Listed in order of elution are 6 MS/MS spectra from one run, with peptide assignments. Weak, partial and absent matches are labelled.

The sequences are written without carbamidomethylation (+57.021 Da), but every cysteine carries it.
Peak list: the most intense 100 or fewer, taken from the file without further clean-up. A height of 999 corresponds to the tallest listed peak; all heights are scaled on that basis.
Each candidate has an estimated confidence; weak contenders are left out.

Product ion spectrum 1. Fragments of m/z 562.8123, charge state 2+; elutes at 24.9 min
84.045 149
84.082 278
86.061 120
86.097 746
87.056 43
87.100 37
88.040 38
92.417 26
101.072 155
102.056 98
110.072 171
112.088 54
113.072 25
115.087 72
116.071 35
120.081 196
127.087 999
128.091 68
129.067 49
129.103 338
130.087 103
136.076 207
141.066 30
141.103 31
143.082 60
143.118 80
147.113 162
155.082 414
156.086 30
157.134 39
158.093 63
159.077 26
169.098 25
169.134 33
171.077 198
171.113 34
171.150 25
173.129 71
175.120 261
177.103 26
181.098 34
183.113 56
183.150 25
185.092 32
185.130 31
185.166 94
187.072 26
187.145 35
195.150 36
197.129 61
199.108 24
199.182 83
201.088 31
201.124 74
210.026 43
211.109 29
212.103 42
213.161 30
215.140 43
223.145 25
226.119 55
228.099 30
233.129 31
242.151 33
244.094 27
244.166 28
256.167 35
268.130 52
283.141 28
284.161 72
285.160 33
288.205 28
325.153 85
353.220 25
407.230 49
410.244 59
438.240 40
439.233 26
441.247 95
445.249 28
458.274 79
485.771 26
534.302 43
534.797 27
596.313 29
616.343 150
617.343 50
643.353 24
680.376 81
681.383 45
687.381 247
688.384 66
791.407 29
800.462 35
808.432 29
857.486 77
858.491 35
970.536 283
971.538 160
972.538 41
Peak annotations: 127.087 a(2); 86.097 L/I immonium; 155.082 b(2); 970.536 y(10); 175.120 y(1); 687.381 y(7); 171.077 internal P(+15.99)G; 971.538 y(10) isotope; 101.072 internal AG-CO; 616.343 y(6); 441.247 y(4)-NH3; 325.153 b(4); 143.118 internal GL-CO; 458.274 y(4); 857.486 y(9); 284.161 internal P(+15.99)GL; 128.091 a(2) isotope; 688.384 y(7) isotope; 158.093 y(1)-NH3; 143.082 internal P(+15.99)G-CO; 410.244 a(5); 183.113 internal PP(+15.99)-CO; 112.088 R-NH3 immonium; 268.130 b(3); 617.343 y(6) isotope; 129.067 internal AG; 534.302 y(11)++; 972.538 y(10) 2nd isotope; 438.240 b(5); 157.134 internal LA-CO; 87.100 L/I immonium isotope; 800.462 y(8); 858.491 y(9) isotope; 171.113 internal GL; 242.151 internal GLA; 185.130 internal LA; 141.066 internal GT-H2O; 156.086 b(2) isotope; 211.109 internal PP(+15.99); 288.205 y(2); 159.077 internal GT; 485.771 y(10)++
Match: GPP(+15.99)GLAGTP(+15.99)GLR, probability 0.75
Observed mass: 1123.610 Da

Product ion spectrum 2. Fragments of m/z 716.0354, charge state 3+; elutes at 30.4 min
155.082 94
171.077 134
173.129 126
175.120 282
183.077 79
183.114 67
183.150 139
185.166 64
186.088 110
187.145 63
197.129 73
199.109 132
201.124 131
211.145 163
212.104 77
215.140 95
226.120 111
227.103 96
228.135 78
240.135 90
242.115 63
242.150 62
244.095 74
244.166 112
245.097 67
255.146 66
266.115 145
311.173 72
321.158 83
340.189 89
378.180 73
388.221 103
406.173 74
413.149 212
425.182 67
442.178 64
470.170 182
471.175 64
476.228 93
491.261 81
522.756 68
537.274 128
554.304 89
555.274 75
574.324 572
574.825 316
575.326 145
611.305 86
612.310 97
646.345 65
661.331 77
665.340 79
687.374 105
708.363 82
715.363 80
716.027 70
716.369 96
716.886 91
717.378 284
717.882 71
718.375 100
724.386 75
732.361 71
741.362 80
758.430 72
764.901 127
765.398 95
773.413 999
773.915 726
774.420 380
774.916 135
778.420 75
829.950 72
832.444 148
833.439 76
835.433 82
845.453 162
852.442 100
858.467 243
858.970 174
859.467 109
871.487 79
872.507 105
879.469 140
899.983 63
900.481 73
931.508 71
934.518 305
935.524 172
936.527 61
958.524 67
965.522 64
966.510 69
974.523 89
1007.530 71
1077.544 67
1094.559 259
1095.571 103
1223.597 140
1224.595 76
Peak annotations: 773.413 y(16)++; 773.915 y(16)++ isotope; 574.324 y(12)++; 774.420 y(16)++ 2nd isotope; 574.825 y(12)++ isotope; 934.518 y(10); 175.120 y(1); 858.467 y(18)++; 413.149 b(4)-H2O; 470.170 b(5)-H2O; 858.970 y(18)++ isotope; 935.524 y(10) isotope; 575.326 y(12)++ 2nd isotope; 266.115 b(3)-H2O; 774.916 y(16)++ 3rd isotope; 537.274 y(6)-NH3; 764.901 y(16)-NH3++; 226.120 internal GPA; 859.467 y(18)++ 2nd isotope; 612.310 internal P(+15.99)GIDGR; 765.398 y(16)-NH3++ isotope; 554.304 y(6); 829.950 y(17)++; 716.027 parent+++; 255.146 y(2)-NH3; 471.175 b(5)-H2O isotope; 936.527 y(10) 2nd isotope
Match: EGPM(+15.99)GLP(+15.99)GIDGRP(+15.99)GPIGPAGPR, probability 0.30
Observed mass: 2145.084 Da

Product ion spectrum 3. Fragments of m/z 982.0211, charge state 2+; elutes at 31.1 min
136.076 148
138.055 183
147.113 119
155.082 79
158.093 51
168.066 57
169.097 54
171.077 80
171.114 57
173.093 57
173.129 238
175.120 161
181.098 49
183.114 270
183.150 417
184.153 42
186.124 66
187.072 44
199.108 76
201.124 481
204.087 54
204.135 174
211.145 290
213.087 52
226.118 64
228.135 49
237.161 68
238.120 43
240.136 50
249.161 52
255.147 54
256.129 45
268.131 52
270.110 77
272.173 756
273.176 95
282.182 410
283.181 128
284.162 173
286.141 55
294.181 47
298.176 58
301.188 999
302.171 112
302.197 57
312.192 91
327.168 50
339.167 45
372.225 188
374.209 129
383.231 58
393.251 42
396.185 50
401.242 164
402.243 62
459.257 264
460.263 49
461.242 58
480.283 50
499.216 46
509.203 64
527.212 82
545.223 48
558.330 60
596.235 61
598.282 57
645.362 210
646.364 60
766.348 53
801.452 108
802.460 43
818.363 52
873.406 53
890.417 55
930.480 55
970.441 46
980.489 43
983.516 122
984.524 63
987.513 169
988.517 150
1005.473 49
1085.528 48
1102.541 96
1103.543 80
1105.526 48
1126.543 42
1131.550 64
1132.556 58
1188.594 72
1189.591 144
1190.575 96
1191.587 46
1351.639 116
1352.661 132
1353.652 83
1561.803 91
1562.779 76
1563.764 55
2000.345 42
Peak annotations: 301.188 y(3); 201.124 b(2); 183.150 internal PI-CO; 282.182 b(3)-H2O; 211.145 internal PI; 183.114 b(2)-H2O; 459.257 y(5); 173.129 a(2); 645.362 y(7); 372.225 y(4); 204.135 y(2); 284.162 y(3)-NH3; 987.513 y(11); 401.242 b(4); 988.517 y(11) isotope; 136.076 Y immonium; 374.209 internal PIY; 147.113 y(1); 302.171 internal TVT; 801.452 y(9); 1102.541 y(12); 312.192 internal TPI; 1103.543 y(12) isotope; 155.082 internal PG; 1562.779 y(16); 199.108 internal TP; 186.124 y(2)-H2O; 226.118 internal APG; 402.243 b(4) isotope; 646.364 y(7) isotope; 558.330 y(6); 461.242 internal PIYS; 298.176 internal VTP; 383.231 b(4)-H2O; 171.114 internal TP-CO; 286.141 internal EGV; 169.097 internal AP; 268.131 internal EGV-H2O; 480.283 b(5)-H2O; 181.098 internal TP-H2O; 460.263 y(5) isotope; 1085.528 y(12)-NH3; 294.181 internal TPI-H2O; 256.129 internal SAP; 187.072 internal GE; 802.460 y(9) isotope; 238.120 internal SAP-H2O; 184.153 internal PI-CO isotope
Match: VTVTPIYSN(+0.98)GEGVSVSAPGK, probability 0.90
Molecular formula: C86H139N21O31
Mass error: +16.8 ppm
Bonds covered: 12 of 19
Protein's organism: Cavia porcellus
Observed mass: 1962.028 Da

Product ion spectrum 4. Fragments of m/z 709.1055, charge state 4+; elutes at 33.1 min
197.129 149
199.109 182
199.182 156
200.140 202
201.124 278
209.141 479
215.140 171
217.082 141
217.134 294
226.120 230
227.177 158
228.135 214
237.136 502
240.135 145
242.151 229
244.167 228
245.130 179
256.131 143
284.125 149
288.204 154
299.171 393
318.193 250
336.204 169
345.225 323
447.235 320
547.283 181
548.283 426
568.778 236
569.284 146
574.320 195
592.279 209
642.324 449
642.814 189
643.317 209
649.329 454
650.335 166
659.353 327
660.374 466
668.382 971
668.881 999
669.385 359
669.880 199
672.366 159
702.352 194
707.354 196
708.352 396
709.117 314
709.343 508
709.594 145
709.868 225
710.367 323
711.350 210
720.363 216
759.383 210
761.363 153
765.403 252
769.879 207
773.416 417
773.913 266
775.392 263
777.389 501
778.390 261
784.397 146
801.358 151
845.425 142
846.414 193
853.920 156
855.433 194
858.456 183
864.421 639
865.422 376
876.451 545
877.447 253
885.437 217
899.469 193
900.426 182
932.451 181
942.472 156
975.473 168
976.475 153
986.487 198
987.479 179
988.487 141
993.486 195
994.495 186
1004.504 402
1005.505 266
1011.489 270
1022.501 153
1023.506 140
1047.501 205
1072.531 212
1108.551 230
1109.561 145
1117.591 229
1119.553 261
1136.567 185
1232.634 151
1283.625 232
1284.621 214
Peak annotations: 864.421 y(10); 237.136 b(2); 777.389 y(9); 209.141 a(2); 649.329 y(7); 642.324 b(11)++; 548.283 y(6); 1004.504 b(9)-H2O; 865.422 y(10) isotope; 447.235 y(5); 1011.489 y(11); 1005.505 b(9)-H2O isotope; 775.392 y(17)++; 778.390 y(9) isotope; 318.193 b(3)-H2O; 568.778 b(10)++; 1283.625 b(11); 1108.551 y(12); 885.437 b(8); 720.363 y(8); 1284.621 b(11) isotope; 759.383 y(9)-H2O; 769.879 b(14)++; 993.486 y(11)-H2O; 702.352 y(8)-H2O; 846.414 y(10)-H2O; 994.495 y(11)-H2O isotope; 1136.567 b(10); 336.204 b(3); 650.335 y(7) isotope; 853.920 b(16)-H2O++; 1022.501 b(9); 761.363 b(14)-NH3++; 784.397 b(7); 569.284 b(10)++ isotope; 1109.561 y(12) isotope; 256.131 internal PTG; 1023.506 b(9) isotope
Match: HVVFTAETHNFPTGVSPFSGATTGTGGR picked at isotope +1, probability 0.99
Molecular formula: C125H186N36O40
Bonds covered: 16 of 27
Protein's organism: Cavia porcellus
Observed mass: 2832.393 Da (M+1 peak)

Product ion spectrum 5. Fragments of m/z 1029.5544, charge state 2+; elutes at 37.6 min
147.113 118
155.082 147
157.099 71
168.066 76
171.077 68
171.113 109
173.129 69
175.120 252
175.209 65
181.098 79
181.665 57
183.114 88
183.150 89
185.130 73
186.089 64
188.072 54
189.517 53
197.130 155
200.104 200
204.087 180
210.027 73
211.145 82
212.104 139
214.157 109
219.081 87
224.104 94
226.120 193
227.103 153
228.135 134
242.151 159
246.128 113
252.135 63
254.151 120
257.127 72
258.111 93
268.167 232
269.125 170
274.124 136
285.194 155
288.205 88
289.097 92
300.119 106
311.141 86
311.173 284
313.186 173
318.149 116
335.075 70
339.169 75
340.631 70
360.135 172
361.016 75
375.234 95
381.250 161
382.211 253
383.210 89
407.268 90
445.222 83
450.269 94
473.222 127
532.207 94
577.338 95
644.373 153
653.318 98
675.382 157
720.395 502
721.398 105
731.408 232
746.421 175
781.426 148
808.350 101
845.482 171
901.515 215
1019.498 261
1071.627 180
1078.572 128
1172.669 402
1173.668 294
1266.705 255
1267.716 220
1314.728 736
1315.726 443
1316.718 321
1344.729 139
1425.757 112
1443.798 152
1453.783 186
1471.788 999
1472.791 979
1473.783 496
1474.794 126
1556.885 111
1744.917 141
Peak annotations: 1471.788 y(15); 1472.791 y(15) isotope; 1473.783 y(15) 2nd isotope; 1172.669 y(12); 1173.668 y(12) isotope; 175.120 y(1); 731.408 y(7); 901.515 y(9); 200.104 b(3); 1453.783 y(15)-H2O; 1071.627 y(11); 313.186 b(4); 242.151 internal GAL; 285.194 a(4); 644.373 y(6); 1744.917 y(17); 228.135 internal GLG; 473.222 b(5); 1474.794 y(15) 3rd isotope; 300.119 internal PSD; 375.234 y(3); 288.205 y(2); 445.222 a(5)
Match: AGALCLPSDTGLGLSPTASLR picked at isotope +1, probability 0.99
Molecular formula: C87H149N25O30S
Bonds covered: 12 of 20
Observed mass: 2057.094 Da (M+1 peak)

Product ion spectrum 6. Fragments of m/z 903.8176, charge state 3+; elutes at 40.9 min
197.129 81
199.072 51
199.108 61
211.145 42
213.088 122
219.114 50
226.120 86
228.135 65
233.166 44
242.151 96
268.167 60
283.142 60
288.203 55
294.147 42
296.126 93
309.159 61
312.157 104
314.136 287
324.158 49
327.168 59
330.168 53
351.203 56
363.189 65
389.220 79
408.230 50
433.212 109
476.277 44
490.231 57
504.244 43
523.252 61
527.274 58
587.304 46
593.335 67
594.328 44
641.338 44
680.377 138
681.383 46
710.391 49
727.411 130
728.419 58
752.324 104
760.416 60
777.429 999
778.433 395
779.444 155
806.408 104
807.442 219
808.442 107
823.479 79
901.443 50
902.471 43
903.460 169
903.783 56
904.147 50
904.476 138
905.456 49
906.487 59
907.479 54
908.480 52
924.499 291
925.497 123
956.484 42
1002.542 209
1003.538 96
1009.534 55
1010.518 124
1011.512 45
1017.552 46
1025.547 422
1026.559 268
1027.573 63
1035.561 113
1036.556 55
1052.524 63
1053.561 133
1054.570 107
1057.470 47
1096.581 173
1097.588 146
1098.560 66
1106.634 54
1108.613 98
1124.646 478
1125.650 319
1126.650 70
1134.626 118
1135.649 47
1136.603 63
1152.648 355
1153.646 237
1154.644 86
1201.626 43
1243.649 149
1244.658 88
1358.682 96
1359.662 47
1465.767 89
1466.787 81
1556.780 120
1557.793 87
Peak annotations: 777.429 y(7); 1124.646 a(11); 1025.547 y(9); 778.433 y(7) isotope; 1152.648 b(11); 1125.650 a(11) isotope; 924.499 y(8); 314.136 internal PTD; 1026.559 y(9) isotope; 1153.646 b(11) isotope; 807.442 b(7)-NH3; 1096.581 y(10); 1243.649 y(11); 1097.588 y(10) isotope; 680.377 y(6); 1053.561 b(10); 727.411 b(6); 925.497 y(8) isotope; 213.088 b(2)-H2O; 1556.780 y(14); 1134.626 b(11)-H2O; 1035.561 b(10)-H2O; 433.212 internal TFPS; 1054.570 b(10) isotope; 808.442 b(7)-NH3 isotope; 312.157 b(3)-H2O; 242.151 internal LQ; 1358.682 y(12); 296.126 internal PTD-H2O; 1465.767 b(14); 1244.658 y(11) isotope; 1557.793 y(14) isotope; 1154.644 b(11) 2nd isotope; 226.120 internal PGA; 197.129 internal VP; 389.220 y(7)++; 1126.650 a(11) 2nd isotope; 593.335 y(5); 199.108 internal PT; 327.168 internal PGAT; 906.487 y(8)-H2O; 728.419 b(6) isotope; 490.231 internal PSSAF; 288.203 y(2); 1036.556 b(10)-H2O isotope; 907.479 y(8)-NH3; 330.168 b(3); 908.480 y(8)-NH3 isotope; 219.114 internal FA; 905.456 y(17)-H2O++; 710.391 b(6)-NH3; 681.383 y(6) isotope
Match: ETVLQRPGATVPTDFATFPSSAFLR picked at isotope +1, probability 0.99
Molecular formula: C123H190N32O37
Bonds covered: 13 of 24
Protein's organism: Cavia porcellus
Observed mass: 2708.431 Da (M+1 peak)

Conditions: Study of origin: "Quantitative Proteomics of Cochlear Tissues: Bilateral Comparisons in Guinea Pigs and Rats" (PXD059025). The study covers Rattus norvegicus and Cavia porcellus. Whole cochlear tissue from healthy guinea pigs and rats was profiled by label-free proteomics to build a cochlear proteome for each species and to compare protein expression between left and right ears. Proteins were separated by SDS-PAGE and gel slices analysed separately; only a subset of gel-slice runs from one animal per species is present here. Sample details: run type: fraction series; material: cochlea (whole tissue); health: healthy; extract: SDS-PAGE in-gel trypsin digest; fraction: gel slice 2. Proteins were digested with trypsin. Fragmentation: HCD; instrument: Q Exactive.